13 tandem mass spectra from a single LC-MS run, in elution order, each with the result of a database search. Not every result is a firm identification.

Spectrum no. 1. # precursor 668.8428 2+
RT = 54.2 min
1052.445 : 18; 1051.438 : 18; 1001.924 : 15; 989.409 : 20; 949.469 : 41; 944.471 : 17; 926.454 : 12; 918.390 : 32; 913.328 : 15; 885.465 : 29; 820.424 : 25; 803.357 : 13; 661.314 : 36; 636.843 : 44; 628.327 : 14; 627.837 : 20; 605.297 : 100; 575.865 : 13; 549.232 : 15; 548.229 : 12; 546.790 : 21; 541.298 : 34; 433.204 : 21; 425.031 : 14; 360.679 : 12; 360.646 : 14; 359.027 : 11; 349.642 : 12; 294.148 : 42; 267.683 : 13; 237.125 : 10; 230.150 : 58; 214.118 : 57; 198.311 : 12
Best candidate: SATKEEINAVM[+15.9949]K
Reliability: 90%
Calculated mass: 1335.6704 Da | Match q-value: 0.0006 | Measured neutral mass: 1335.671 Da | Order taken from the database: S1-K4, E6-A9, M11-K12
Fragment matches:
y2-CH4SO: 230.150
y2: 294.148
precursor-CH4SO 2+: 636.843
y7: 820.424
y8-CH4SO: 885.465
b9-H2O: 926.454
b9: 944.471
y8: 949.469

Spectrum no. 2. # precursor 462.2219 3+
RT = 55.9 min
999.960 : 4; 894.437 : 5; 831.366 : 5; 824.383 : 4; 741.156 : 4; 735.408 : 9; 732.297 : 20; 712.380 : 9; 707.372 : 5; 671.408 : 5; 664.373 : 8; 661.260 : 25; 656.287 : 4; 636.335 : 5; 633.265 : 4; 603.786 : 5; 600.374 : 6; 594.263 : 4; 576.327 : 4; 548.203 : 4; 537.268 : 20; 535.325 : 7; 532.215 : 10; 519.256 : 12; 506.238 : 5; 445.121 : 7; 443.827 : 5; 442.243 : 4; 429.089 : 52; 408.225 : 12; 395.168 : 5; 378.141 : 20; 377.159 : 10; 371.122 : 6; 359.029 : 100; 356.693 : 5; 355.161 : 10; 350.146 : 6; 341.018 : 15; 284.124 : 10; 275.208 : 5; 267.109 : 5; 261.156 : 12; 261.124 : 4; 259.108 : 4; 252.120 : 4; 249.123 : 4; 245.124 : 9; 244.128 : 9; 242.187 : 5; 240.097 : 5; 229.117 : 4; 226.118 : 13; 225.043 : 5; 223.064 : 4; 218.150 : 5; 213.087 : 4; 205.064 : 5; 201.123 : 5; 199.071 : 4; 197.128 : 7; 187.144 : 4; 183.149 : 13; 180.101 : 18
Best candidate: QEHPGEAVEFNK
Reliability: 99%
Calculated mass: 1383.6419 Da | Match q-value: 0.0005 | Measured neutral mass: 1383.644 Da | Order taken from the database: Q1-H3, P4-E6, N11-K12
Fragment matches:
b2-H2O: 240.097
y2-NH3: 244.128
y2: 261.156
internal PGE: 284.124
internal PGEA: 355.161
b3-H2O: 377.159
b3-NH3: 378.141
b3: 395.168
y3: 408.225
y4-H2O: 519.256
b5-NH3: 532.215
y4: 537.268
y5: 636.335
b6-NH3: 661.260
y6: 707.372
b7-NH3: 732.297
b8-NH3: 831.366
Probable co-eluting peptide: LM[+15.9949]GDDTAEM[+15.9949]IKK (3+), giving y2 275.208, y4 535.325, b5 548.203, y5 664.373, y6 735.408

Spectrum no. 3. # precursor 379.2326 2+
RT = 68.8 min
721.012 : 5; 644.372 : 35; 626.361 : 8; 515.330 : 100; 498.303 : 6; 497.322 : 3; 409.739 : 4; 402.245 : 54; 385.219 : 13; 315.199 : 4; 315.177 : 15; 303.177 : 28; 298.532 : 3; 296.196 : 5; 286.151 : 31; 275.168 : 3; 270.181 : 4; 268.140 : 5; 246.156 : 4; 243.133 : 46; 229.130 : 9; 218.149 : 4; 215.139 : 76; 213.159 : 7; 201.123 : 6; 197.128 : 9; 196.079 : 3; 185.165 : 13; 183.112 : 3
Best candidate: LEIVGAR
Reliability: 99%
Calculated mass: 756.4494 Da | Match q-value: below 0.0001 | Measured neutral mass: 756.451 Da | Order taken from the database: A6-R7
Fragment matches:
internal IV-CO: 185.165
internal IV: 213.159
a2: 215.139
y2-NH3: 229.130
b2: 243.133
y2: 246.156
internal IVG: 270.181
y3-NH3: 286.151
y3: 303.177
y4-NH3: 385.219
y4: 402.245
y5-NH3: 498.303
y5: 515.330
y6-H2O: 626.361
y6: 644.372

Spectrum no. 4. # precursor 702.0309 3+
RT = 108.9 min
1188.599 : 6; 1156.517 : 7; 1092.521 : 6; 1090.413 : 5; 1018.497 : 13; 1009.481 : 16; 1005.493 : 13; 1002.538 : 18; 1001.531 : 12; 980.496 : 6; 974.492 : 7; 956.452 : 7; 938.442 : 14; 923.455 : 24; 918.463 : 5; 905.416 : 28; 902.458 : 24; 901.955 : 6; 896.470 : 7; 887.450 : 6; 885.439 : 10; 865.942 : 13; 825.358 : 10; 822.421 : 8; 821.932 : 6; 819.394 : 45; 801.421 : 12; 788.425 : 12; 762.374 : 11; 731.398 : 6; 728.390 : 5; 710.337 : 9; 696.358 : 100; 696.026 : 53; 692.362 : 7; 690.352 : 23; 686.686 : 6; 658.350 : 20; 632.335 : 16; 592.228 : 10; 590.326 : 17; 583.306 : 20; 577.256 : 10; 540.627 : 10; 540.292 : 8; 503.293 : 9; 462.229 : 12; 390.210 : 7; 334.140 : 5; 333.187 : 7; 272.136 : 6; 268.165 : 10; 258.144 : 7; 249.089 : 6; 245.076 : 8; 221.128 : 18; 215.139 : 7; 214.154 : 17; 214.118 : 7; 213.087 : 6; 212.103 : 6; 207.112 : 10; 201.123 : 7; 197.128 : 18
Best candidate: QIDEFRPSLVSVRDEASR
Reliability: 60%
Measured neutral mass: 2103.071 Da
Fragment matches:
a2: 214.154
y3: 333.187
y4: 462.229
y5: 577.256
y15 3+: 583.306
y12 2+: 658.350
precursor-H2O 3+: 696.026
precursor-NH3 3+: 696.358
y14-NH3 2+: 801.421
b14 2+: 821.932
y15-NH3 2+: 865.942
y16-NH3 2+: 923.455
b8-NH3: 956.452
Probable co-eluting peptide: TFM[+15.9949]ALDGYDVEK (2+), giving y6 710.337, y7 825.358, y8 938.442, y9 1009.481, y10 1156.517

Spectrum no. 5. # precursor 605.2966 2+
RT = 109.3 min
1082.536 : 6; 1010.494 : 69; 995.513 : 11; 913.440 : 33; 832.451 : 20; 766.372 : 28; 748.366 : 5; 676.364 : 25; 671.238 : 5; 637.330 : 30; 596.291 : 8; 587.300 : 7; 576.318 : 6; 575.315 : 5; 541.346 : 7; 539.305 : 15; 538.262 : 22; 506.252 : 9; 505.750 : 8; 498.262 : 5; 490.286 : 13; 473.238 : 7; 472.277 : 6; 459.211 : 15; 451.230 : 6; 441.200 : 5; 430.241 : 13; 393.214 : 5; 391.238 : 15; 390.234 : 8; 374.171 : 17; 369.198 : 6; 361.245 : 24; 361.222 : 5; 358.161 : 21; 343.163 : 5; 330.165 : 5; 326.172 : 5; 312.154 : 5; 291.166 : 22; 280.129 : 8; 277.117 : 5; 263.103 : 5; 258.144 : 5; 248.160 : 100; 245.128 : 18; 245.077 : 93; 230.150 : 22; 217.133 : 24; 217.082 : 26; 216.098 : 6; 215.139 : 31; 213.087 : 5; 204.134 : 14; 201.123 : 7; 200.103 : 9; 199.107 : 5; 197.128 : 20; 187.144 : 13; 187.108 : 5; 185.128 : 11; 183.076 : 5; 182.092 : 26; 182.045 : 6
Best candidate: QAPFEVSFER
Reliability: 99%
Calculated mass: 1208.5826 Da | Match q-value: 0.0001 | Measured neutral mass: 1208.579 Da | Order taken from the database: Q1-A2, F8-R10
Fragment matches:
b2-H2O: 182.092
b2-NH3: 183.076
b2: 200.103
b3-NH3: 280.129
internal PFE: 374.171
y3: 451.230
internal PFEV: 473.238
y8 2+: 505.750
y8 2+ M+1: 506.252
y4: 538.262
precursor-H2O 2+: 596.291
y5: 637.330
y6-H2O: 748.366
y6: 766.372
y7: 913.440
y8: 1010.494

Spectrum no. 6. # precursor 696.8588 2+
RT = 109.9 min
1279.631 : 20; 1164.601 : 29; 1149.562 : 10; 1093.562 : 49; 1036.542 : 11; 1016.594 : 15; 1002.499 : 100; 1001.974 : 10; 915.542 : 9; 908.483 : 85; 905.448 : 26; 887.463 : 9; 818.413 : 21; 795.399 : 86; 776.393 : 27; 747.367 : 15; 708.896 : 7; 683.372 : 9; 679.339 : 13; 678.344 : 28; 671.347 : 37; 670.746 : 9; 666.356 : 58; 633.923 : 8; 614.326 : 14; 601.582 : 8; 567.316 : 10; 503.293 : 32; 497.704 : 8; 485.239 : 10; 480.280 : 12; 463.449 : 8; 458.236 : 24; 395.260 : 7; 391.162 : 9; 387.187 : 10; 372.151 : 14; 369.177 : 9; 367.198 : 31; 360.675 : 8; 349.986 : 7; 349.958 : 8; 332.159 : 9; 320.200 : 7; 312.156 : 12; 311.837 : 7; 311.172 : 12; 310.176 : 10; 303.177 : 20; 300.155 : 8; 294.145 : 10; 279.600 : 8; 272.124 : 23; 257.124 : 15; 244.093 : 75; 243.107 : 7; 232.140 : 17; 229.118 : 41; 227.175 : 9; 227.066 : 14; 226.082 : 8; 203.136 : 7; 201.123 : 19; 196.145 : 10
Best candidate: IDAGQLEYSLAGR
Reliability: 99%
Calculated mass: 1391.7045 Da | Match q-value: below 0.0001 | Measured neutral mass: 1391.703 Da | Order taken from the database: S9-L10, G12-R13
Fragment matches:
a2: 201.123
b2: 229.118
y2: 232.140
internal AGQ: 257.124
b3: 300.155
y3: 303.177
internal DAGQ: 372.151
b5: 485.239
y5: 503.293
y6: 666.356
y7: 795.399
y8: 908.483
y9: 1036.542
y10: 1093.562
y11: 1164.601
y12: 1279.631
Probable co-eluting peptide: DQFPSFGGVPEGR (2+), giving b2 244.093, b3 391.162, y4 458.236, y6 614.326, y7 671.347, y8 818.413, y9 905.448, y10 1002.499, y11 1149.562

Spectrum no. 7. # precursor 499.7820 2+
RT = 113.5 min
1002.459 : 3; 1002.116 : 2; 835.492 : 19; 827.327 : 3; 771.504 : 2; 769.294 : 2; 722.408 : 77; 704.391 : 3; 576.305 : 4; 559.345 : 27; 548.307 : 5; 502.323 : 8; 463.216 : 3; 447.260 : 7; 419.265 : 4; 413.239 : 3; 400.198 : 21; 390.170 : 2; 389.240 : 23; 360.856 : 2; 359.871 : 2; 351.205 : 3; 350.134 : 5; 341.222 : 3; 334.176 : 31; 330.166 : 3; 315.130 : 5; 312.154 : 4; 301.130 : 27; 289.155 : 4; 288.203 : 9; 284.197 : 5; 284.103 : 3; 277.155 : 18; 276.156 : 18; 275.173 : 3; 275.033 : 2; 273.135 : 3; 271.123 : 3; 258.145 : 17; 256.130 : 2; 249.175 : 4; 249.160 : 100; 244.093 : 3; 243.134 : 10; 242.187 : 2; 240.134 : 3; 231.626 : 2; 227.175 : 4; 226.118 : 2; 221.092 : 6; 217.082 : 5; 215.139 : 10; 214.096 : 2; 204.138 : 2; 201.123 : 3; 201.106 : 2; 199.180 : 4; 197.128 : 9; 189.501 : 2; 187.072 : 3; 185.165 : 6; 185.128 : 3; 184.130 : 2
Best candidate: YLYGILEK
Reliability: 99%
Calculated mass: 997.5484 Da | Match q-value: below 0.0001 | Measured neutral mass: 997.549 Da | Order taken from the database: E7-K8
Fragment matches:
internal IL-CO: 199.180
internal LE-CO: 215.139
internal YG: 221.092
internal IL: 227.175
internal LE: 243.134
a2: 249.160
y2-H2O: 258.145
y2: 276.156
b2: 277.155
internal GIL: 284.197
internal LYG: 334.176
y3: 389.240
internal GILE: 413.239
internal LYGI: 447.260
y4: 502.323
y5: 559.345
y6-H2O: 704.391
y6: 722.408
y7: 835.492

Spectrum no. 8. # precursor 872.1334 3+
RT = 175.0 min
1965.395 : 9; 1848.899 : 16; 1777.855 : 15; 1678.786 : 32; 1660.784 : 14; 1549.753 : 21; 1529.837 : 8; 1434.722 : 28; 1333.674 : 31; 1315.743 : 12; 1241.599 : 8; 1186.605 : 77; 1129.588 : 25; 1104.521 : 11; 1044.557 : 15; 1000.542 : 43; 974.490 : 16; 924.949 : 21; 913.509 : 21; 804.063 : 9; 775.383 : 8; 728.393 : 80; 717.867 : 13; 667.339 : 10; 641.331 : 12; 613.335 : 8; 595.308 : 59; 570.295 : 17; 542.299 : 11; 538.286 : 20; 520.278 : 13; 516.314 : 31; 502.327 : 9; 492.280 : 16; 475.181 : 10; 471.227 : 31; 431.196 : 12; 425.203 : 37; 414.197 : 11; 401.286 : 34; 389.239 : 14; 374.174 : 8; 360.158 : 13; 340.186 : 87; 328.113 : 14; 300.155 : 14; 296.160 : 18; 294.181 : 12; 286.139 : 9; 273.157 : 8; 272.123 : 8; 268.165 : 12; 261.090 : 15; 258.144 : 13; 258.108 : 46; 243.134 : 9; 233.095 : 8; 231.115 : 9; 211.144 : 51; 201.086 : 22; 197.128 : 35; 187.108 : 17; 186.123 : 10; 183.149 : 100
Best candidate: AADVGISVDSAVDVAKESADIVLLEK
Reliability: 90%
Calculated mass: 2613.3749 Da | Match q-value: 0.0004 | Measured neutral mass: 2613.378 Da | Order taken from the database: A1-D3, V4-G5, S7-V12, D13-V14, A15-V22, L24-K26
Fragment matches:
b3: 258.108
y2-H2O: 258.144
y3: 389.239
b5: 414.197
y4: 502.327
y20 2+: 1044.557
y12: 1315.743
y14: 1529.837

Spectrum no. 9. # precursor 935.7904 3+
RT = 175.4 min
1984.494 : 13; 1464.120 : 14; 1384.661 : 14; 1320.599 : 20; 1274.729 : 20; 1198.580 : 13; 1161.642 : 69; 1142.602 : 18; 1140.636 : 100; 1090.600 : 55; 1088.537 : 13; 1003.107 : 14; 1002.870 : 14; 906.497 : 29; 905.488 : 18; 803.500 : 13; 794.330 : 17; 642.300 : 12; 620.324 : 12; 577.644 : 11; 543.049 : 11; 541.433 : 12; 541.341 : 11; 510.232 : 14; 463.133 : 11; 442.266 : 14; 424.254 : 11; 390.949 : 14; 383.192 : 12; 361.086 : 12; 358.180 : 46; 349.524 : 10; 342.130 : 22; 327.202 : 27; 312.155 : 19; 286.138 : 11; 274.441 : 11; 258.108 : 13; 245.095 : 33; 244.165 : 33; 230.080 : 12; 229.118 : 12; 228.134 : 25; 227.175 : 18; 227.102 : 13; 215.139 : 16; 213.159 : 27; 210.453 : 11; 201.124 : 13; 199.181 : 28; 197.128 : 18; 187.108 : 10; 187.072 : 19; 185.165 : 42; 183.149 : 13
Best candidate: GEADQDM[+15.9949]LFLSNGHIAPVWYSVLAR
Reliability: 60%
Measured neutral mass: 2804.349 Da
Fragment matches:
b2: 187.072
b3: 258.108
y9: 1090.600
y10: 1161.642
y11: 1274.729

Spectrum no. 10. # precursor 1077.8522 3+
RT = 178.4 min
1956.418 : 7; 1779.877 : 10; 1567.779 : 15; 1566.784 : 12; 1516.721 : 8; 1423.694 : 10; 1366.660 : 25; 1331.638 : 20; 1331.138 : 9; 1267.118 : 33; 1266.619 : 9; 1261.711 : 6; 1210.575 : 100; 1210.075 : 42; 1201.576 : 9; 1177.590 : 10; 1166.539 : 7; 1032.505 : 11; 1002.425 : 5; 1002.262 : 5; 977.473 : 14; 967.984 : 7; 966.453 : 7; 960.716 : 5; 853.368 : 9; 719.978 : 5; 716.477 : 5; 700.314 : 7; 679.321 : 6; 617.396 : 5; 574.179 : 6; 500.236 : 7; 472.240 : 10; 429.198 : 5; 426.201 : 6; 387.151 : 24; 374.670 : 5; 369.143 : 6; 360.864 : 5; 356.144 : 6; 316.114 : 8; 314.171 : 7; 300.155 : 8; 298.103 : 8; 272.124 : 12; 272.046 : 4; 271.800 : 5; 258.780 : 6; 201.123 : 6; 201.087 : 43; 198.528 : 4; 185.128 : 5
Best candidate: AEADIAELPEEERPDFLESLGLEMSGLDR
Reliability: 90%
Calculated mass: 3230.5289 Da | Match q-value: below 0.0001 | Measured neutral mass: 3230.535 Da | Order taken from the database: A1-E2, P9-E11, R13-D15, F16-E18, S19-L20, G21-R29
Fragment matches:
b2: 201.087
b3: 272.124
internal EAD-H2O: 298.103
internal ADI: 300.155
internal IAE: 314.171
internal EAD: 316.114
internal PEE: 356.144
b4-H2O: 369.143
b4: 387.151
internal EADI: 429.198
a5: 472.240
b5: 500.236
b7: 700.314
y17 2+: 967.984
y9: 977.473
y18 2+: 1032.505
y11: 1177.590
y21 2+: 1210.075
y21 2+ M+1: 1210.575
y22 2+: 1266.619
y23 2+: 1331.138
y23 2+ M+1: 1331.638
y24 2+: 1366.660
y14: 1566.784
y14 M+1: 1567.779

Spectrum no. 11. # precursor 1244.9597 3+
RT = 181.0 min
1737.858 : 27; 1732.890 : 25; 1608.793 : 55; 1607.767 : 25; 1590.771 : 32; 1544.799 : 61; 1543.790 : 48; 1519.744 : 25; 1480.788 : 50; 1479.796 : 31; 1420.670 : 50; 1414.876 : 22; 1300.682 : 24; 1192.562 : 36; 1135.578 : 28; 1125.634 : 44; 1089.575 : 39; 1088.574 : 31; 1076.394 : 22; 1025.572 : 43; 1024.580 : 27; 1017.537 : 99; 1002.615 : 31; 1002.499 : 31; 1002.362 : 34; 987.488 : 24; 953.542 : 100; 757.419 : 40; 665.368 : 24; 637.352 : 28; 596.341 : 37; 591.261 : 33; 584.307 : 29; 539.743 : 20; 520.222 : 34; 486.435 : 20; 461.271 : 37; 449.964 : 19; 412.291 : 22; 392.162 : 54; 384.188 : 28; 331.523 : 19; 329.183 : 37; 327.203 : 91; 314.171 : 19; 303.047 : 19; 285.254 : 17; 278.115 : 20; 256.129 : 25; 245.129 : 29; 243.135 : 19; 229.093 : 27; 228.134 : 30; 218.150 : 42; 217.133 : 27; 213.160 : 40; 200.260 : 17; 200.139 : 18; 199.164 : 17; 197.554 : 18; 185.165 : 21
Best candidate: VLNIQGAETGEVVTLNDEIFAVEVSEHAMYLDVK
Reliability: 60%
Measured neutral mass: 3731.857 Da
Fragment matches:
a2: 185.165
b2: 213.160
b3: 327.203
y5: 637.352
y10: 1192.562
y12: 1420.670
y13: 1519.744
y14: 1590.771
y15: 1737.858
Probable co-eluting peptide: IASGLSPASQLVYNNFIEAFPFM[+15.9949]QAPVNM[+15.9949]VSGVAK (3+), giving y2 218.150, b4 329.183, y5 461.271, y10 1017.537, y11 1088.574

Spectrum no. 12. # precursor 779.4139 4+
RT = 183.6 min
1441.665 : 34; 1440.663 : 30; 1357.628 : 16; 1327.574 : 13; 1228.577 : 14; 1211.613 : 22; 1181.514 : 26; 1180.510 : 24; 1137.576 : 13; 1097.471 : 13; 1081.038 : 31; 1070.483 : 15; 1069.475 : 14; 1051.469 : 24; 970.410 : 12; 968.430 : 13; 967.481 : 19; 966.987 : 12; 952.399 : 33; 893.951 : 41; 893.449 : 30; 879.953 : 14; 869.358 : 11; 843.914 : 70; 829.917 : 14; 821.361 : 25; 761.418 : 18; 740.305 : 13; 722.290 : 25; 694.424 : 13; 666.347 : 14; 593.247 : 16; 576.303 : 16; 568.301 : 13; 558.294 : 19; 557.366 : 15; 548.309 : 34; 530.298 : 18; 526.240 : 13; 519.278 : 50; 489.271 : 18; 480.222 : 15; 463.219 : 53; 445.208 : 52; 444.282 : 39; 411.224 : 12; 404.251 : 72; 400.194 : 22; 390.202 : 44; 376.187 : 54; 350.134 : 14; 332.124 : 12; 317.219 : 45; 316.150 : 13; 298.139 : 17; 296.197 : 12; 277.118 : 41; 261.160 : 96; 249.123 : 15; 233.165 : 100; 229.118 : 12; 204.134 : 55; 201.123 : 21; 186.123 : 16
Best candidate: GRADSPGRPLQYGTTEVFLDLFHLPSLK
Reliability: 90%
Calculated mass: 3113.6298 Da | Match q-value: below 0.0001 | Measured neutral mass: 3113.626 Da | Order taken from the database: G1-D4, S5-Q11, Y12-E16, L19-D20, P25-K28
Fragment matches:
b8-H2O 2+: 390.202
b4: 400.194
y4: 444.282
y5: 557.366
b11 2+: 568.301
y6: 694.424
b16 2+: 843.914
b17 2+: 893.449
b17 2+ M+1: 893.951
b18 2+: 966.987
b18 2+ M+1: 967.481
b20 2+: 1081.038
b21 2+: 1137.576

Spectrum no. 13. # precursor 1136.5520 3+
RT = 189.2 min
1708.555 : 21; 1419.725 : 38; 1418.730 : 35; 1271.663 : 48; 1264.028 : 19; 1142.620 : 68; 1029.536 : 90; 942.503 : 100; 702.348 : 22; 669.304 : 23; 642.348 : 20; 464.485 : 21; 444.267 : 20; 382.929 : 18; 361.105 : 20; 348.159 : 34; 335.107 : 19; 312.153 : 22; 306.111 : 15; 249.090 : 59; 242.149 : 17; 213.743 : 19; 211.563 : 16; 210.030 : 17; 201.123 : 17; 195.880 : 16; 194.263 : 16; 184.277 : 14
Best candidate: M[+15.9949]TGSSLLDDGKPVDELDSLFELSPEEWLLR
Reliability: 60%
Measured neutral mass: 3406.634 Da
Fragment matches:
internal SL: 201.123
b2: 249.090
b3: 306.111
internal PVD: 312.153
b7-CH4SO: 642.348
internal PVDELD: 669.304
y7: 942.503
y8: 1029.536
y9: 1142.620
y10: 1271.663
y11: 1418.730
y11 M+1: 1419.725

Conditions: The material is from Chlorobaculum tepidum TLS. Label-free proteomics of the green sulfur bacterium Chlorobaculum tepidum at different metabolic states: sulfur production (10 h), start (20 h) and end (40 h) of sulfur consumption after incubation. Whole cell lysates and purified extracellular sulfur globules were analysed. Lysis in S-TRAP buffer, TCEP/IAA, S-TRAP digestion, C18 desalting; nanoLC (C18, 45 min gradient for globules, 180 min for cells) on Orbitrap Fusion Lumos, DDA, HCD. Proteins were cut into peptides with trypsin. Precursor fragmentation: HCD.